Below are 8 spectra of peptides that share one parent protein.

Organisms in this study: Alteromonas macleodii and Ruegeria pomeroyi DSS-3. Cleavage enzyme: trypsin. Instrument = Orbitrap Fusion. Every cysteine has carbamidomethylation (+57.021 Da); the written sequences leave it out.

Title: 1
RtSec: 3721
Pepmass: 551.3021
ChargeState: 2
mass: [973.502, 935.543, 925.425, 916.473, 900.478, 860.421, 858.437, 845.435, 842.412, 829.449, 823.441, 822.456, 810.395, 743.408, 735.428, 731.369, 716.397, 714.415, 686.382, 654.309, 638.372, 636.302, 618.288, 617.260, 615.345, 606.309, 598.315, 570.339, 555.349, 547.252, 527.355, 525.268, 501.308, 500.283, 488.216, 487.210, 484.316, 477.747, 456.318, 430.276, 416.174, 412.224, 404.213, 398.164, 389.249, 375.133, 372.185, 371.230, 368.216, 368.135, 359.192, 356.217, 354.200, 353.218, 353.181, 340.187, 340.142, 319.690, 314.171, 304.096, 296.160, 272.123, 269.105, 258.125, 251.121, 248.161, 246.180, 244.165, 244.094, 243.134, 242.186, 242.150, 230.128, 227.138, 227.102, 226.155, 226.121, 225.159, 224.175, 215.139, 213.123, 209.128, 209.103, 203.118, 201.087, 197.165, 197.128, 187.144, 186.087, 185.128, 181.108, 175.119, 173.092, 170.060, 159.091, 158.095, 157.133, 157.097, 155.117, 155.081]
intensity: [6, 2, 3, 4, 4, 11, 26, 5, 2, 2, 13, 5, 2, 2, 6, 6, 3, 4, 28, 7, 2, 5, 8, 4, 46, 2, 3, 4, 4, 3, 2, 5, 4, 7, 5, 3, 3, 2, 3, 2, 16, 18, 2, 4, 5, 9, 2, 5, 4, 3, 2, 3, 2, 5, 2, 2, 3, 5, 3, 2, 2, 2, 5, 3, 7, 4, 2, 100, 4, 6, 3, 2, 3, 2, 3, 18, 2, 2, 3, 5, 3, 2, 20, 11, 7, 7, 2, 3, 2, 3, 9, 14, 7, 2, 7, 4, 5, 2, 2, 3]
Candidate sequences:
* KLELAGMDPK	almost certain, 99%
Peak annotations:
244.165: y2
858.437: b8
226.155: y2-H2O
860.421: y8
375.133: int(AGMD)
618.288: y6
973.502: y9
731.369: y7
353.218: b3-H2O
371.230: b3
555.349: b5
484.316: b4
242.186: b2
547.252: y5
356.217: int(LEL)
456.318: a4
314.171: int(ELA)
224.175: b2-H2O
225.159: b2-NH3
354.200: b3-NH3
743.408: b7
304.096: int(GMD)
296.160: int(ELA-H2O)
359.192: y3
842.412: y8-H2O
242.150: int(LAG)
227.138: y2-NH3
527.355: a5
Looks chimeric with: WAEALQAEGK/2 at m/z 551.78, with b2 258.125, y4 404.213, y7 716.397, y8 845.435, y9 916.473

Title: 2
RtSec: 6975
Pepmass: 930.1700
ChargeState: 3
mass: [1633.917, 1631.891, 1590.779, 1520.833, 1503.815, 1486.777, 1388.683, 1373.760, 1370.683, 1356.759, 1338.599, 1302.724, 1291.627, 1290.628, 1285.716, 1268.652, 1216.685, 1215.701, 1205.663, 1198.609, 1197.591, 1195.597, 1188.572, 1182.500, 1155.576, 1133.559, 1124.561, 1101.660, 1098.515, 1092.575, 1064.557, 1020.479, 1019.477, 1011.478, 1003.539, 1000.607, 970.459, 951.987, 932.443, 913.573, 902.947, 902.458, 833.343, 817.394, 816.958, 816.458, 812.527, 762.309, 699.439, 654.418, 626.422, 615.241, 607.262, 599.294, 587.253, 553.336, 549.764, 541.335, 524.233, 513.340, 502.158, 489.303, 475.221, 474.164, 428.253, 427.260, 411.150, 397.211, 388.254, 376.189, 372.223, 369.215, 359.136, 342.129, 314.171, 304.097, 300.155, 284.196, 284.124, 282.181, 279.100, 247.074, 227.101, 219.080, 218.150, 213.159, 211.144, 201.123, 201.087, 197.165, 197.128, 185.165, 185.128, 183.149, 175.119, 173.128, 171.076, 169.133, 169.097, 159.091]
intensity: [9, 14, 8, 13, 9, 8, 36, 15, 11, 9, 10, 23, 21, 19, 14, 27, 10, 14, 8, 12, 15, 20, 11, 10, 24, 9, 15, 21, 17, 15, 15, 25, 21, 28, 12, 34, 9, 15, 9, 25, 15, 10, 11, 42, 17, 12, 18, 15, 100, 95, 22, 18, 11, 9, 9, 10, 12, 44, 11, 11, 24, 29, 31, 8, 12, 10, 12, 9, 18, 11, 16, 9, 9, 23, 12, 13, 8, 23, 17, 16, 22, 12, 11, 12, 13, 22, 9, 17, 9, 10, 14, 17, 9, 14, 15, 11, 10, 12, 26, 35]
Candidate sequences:
* KVEAIIPEDCIFASNTSTLPITGLAK	highly likely, 90%
Peak annotations:
699.439: y7
654.418: b6
541.335: b5
1000.607: y10
489.303: y5
1268.652: b11
913.573: y9
502.158: int(PEDC)
1155.576: b10
1302.724: y13
342.129: int(PED)
626.422: a6
1101.660: y11
615.241: int(PEDCI)
388.254: y4
812.527: y8
201.123: y2-NH3
762.309: int(PEDCIF)
1373.760: y14
1285.716: y13-NH3
1215.701: y12
218.150: y2
1520.833: y15
314.171: int(EAI)
428.253: b4
513.340: a5
553.336: int(PITGLA)
369.215: int(PITG)
1356.759: y14-NH3
211.144: b2-NH3
1633.917: y16
1503.815: y15-NH3
1486.777: b13
300.155: int(VEA)

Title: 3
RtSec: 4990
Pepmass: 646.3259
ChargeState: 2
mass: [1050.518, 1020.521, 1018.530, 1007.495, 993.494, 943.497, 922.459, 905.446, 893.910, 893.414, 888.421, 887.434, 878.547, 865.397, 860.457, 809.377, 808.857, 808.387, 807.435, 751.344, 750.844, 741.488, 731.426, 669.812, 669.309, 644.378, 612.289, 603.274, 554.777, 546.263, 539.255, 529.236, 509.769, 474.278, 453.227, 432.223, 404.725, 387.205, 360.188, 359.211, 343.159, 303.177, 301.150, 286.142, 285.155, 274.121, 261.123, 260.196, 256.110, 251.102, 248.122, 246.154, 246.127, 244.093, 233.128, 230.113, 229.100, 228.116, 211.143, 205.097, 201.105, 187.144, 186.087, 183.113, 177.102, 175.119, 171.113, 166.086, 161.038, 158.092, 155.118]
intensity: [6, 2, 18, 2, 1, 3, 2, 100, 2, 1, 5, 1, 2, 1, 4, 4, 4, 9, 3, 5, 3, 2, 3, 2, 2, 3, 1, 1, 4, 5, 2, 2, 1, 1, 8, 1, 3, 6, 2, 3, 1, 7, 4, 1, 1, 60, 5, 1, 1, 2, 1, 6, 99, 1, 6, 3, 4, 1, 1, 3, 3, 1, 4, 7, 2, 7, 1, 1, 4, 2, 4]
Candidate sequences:
* CIIPYVNEGAR	almost certain, 99%
Peak annotations:
905.446: y8
246.127: a2
274.121: b2
1018.530: y9
808.387: y7
453.227: y8++
175.119: y1
303.177: y3
387.205: b3
246.154: y2
233.128: int(PY-CO)
261.123: int(PY)
888.421: y8-NH3
546.263: y5
359.211: a3
158.092: y1-NH3
529.236: y5-NH3
887.434: y8-H2O
256.110: b2-H2O
603.274: int(PYVNE)
432.223: y4
509.769: y9++
244.093: int(NE)
343.159: int(VNE)
211.143: int(IP)

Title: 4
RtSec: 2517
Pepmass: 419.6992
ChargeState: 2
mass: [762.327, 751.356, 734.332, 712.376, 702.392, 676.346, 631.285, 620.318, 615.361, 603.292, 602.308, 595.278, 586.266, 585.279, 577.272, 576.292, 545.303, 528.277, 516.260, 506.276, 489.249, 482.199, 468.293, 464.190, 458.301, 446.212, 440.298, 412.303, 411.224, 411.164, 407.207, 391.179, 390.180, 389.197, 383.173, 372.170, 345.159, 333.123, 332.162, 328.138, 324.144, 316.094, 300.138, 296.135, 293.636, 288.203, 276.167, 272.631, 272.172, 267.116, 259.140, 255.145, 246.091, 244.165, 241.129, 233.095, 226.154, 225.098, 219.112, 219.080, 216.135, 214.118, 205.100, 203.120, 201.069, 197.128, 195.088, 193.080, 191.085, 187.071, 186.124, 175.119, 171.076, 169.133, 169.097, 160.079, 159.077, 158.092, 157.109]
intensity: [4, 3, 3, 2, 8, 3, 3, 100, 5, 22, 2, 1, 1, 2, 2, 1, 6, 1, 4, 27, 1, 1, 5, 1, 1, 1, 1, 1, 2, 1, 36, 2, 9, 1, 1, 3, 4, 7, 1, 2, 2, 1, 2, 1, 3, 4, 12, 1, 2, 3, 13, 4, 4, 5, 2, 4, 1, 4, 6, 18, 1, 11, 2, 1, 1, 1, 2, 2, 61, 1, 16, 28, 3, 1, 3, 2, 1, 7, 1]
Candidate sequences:
* SMNVMTR	almost certain, 99%
Peak annotations:
620.318: y5
191.085: a2
407.207: y3
175.119: y1
506.276: y4
603.292: y5-NH3
219.080: b2
186.124: int(NV-CO)
259.140: y2-NH3
276.167: y2
214.118: int(NV)
390.180: y3-NH3
333.123: b3
158.092: y1-NH3
246.091: int(MN)
345.159: int(MNV)
233.095: int(MT)
734.332: y6-NH3
751.356: y6
602.308: y5-H2O
205.100: int(MT-CO)
489.249: y4-NH3
389.197: y3-H2O
157.109: y1-H2O
201.069: b2-H2O
332.162: int(VMT)
316.094: b3-NH3

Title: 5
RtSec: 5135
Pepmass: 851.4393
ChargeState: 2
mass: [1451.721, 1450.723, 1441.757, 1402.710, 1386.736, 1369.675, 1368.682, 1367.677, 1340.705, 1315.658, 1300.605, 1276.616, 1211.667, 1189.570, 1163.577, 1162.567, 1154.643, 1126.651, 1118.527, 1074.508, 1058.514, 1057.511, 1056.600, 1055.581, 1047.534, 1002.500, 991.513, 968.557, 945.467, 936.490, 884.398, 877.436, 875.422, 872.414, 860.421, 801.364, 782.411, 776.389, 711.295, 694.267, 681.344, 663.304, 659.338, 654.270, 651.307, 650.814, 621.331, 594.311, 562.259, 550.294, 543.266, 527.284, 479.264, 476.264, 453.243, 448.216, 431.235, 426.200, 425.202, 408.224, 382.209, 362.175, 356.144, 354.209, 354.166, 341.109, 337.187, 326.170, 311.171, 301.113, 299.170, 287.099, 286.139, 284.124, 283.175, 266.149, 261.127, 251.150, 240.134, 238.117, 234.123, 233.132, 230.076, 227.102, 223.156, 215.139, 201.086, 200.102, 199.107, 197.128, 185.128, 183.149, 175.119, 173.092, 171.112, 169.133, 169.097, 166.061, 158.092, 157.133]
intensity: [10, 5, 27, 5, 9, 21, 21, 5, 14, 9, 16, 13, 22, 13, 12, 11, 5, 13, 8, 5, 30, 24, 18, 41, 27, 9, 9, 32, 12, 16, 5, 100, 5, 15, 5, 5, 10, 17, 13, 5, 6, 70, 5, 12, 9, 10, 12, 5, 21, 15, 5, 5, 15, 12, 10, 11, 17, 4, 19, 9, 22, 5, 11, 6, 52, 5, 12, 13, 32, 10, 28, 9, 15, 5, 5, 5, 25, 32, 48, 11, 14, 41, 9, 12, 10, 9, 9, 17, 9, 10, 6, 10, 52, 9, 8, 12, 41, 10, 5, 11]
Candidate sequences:
* M[Oxidation]ITEGVSPVLIDNAAR	highly likely, 90%
Peak annotations:
175.119: y1
233.132: a2
1055.581: y10
968.557: y9
1441.757: y14
261.127: b2
1211.667: y12
1369.675: b13-NH3 13C
1368.682: b13-NH3
431.235: y4
286.139: int(EGV)
1340.705: y13
476.264: y9-NH3++
301.113: int(DNA)
197.128: b2-CH4SO
362.175: b3
158.092: y1-NH3
1154.643: y11
1367.677: b13-H2O
659.338: y6

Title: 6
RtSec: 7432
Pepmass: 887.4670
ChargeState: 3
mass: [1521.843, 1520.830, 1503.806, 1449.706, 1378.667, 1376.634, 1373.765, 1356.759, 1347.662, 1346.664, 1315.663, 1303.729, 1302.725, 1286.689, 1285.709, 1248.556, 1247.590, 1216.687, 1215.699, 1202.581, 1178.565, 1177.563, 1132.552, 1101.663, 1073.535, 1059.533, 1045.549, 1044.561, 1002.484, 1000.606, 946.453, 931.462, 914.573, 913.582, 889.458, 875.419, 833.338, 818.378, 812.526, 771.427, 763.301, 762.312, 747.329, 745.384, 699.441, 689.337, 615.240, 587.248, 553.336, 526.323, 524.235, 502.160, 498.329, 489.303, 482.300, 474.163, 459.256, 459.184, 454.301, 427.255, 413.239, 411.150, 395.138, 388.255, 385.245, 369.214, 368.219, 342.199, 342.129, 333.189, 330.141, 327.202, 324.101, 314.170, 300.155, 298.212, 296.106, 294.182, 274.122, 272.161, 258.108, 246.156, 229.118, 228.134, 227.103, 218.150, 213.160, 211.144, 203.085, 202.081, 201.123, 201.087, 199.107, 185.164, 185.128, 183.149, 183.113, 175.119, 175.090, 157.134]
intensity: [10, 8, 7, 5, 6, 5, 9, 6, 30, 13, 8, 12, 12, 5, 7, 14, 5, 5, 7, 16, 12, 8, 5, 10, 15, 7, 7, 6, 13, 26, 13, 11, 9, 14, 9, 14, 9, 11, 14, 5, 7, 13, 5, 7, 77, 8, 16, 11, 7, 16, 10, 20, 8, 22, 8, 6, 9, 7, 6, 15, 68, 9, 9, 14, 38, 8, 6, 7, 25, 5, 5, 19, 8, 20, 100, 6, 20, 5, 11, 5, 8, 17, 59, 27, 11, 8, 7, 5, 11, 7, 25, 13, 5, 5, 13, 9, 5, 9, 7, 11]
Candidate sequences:
* VEAIIPEDCIFASNTSTLPITGLAK	almost certain, 99%
Peak annotations:
300.155: b3
699.441: y7
413.239: b4
229.118: b2
385.245: a4
1000.606: y10
201.123: a2
342.129: int(PED)
489.303: y5
314.170: int(EAI)
502.160: int(PEDC)
615.240: int(PEDCI)
526.323: b5
427.255: int(EAII)
388.255: y4
812.526: y8
762.312: int(PEDCIF)
1303.729: y13 13C
1302.725: y13
1521.843: y15 13C
1373.765: y14
1520.830: y15
218.150: y2
369.214: int(PITG)
482.300: int(PITGL)
498.329: a5
1215.699: y12
1059.533: y20-NH3++
1503.806: y15-NH3
1285.709: y13-NH3
553.336: int(PITGLA)
298.212: int(AII)
272.161: a3

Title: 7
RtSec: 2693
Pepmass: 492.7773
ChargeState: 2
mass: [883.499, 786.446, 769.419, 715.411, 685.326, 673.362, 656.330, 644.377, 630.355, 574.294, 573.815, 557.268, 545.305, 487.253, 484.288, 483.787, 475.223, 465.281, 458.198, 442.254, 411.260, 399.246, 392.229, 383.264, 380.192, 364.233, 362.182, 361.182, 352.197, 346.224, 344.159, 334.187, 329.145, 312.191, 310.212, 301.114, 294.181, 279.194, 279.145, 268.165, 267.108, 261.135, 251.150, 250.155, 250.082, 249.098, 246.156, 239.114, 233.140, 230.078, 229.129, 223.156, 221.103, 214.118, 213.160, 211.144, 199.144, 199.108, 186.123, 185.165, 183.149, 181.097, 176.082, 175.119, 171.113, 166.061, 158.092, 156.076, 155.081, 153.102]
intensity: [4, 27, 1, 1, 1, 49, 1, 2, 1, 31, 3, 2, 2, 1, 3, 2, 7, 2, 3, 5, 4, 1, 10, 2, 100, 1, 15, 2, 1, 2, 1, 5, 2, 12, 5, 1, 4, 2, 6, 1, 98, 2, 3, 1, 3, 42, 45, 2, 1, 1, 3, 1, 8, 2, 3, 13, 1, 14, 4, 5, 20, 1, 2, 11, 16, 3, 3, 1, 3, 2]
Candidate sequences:
* TPIVVNDAR	almost certain, 99%
Peak annotations:
673.362: y6
246.156: y2
574.294: y5
786.446: y7
171.113: a2
199.108: b2
312.191: b3
175.119: y1
475.223: y4
310.212: int(PIV)
442.254: y8++
294.181: b3-H2O
411.260: b4
883.499: y8
229.129: y2-NH3
158.092: y1-NH3
458.198: y4-NH3
361.182: y3
557.268: y5-NH3
329.145: int(VND)
383.264: a4
181.097: b2-H2O
656.330: y6-NH3
301.114: int(NDA)
344.159: y3-NH3
769.419: y7-NH3

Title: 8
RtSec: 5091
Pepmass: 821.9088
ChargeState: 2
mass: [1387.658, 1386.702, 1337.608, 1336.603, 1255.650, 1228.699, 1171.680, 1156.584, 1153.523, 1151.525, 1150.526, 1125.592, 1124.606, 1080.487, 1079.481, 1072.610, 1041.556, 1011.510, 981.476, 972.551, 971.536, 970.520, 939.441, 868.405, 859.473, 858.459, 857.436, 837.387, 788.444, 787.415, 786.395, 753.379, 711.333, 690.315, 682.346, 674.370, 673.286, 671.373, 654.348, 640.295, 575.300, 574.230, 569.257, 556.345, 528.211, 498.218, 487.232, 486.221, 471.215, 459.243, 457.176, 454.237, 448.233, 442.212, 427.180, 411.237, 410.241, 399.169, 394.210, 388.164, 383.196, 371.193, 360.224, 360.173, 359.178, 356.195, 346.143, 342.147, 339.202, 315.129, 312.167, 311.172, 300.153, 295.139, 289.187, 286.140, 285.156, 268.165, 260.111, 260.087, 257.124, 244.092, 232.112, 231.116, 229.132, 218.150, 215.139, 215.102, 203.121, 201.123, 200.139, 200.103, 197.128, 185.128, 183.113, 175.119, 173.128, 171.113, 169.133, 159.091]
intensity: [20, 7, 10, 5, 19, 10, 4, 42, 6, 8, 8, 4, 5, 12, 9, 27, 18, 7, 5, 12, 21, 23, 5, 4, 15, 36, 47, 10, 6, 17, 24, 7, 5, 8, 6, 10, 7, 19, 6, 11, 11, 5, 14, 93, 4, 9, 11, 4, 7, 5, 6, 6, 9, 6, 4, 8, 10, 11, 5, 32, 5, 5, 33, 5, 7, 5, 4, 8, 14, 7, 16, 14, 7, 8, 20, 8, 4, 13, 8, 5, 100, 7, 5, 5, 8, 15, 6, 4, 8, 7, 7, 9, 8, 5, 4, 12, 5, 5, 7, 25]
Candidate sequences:
* GAQMVDALADDPVAAAK	almost certain, 99%
Peak annotations:
257.124: b3
556.345: y6
1156.584: y12
360.224: y4
388.164: b4
970.520: y10
289.187: y3
1255.650: y13
671.373: y7
1041.556: y11
218.150: y2
339.202: int(PVAA)
268.165: int(PVA)
487.232: b5
410.241: int(PVAAA)
1337.608: b14-NH3
200.103: int(AQ)
197.128: int(PV)
286.140: int(VDA)
203.121: int(MV-CO)
229.132: a3
169.133: int(PV-CO)
1386.702: y14
300.153: int(DAL)
201.123: y2-NH3
200.139: y2-H2O
359.178: int(QMV)
654.348: y7-NH3
360.173: a4
185.128: int(AL)
171.113: int(VA)
371.193: int(DALA)
231.116: int(MV)
346.143: int(MVD)
215.102: int(VD)
427.180: int(DDPV)
Looks chimeric with: ELAKTEPNGAIWANQFDNTANR/3 at m/z 820.73, with y1 175.119, y6 690.315, y7 837.387, b10 1011.510, y9 1079.481, y10 1150.526, y11 1336.603

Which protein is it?
Fatty oxidation complex, alpha subunit (fabJ-1, Q5LPC8, Ruegeria pomeroyi).

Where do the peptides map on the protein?
SMNVMTR (24-30), KLELAGMDPK (98-107), GAQMVDALADDPVAAAK (192-208), KVEAIIPEDCIFASNTSTLPITGLAK (426-451), VEAIIPEDCIFASNTSTLPITGLAK (427-451), TPIVVNDAR (500-508), CIIPYVNEGAR (515-525), MITEGVSPVLIDNAAR (526-541).

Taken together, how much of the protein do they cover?
Coverage 13% (96/733 residues).